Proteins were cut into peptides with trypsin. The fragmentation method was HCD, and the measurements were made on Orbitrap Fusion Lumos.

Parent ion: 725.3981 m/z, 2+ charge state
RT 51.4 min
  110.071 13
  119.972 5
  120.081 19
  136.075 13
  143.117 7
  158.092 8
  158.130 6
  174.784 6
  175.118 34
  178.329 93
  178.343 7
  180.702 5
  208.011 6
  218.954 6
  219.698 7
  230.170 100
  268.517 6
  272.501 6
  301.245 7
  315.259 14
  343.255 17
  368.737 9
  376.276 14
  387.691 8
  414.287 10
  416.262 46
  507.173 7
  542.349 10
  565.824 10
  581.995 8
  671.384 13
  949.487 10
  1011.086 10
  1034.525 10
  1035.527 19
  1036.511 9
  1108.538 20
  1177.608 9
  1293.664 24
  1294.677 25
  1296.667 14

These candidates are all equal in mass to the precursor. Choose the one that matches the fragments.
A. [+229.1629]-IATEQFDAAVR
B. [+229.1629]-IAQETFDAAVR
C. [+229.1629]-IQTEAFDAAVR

B, which is [+229.1629]-IAQETFDAAVR. b and y ions matched: 6 for A, 8 for B and 4 for C.

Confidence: 99%
Ions assigned: 175.118 y1; 416.262 y4; 1036.511 y9; 343.255 b1; 414.287 b2; 542.349 b3; 671.384 b4; 1034.525 b7; 158.092 y1-NH3; 315.259 a1; 120.081 Imm-F; 230.170 intact tag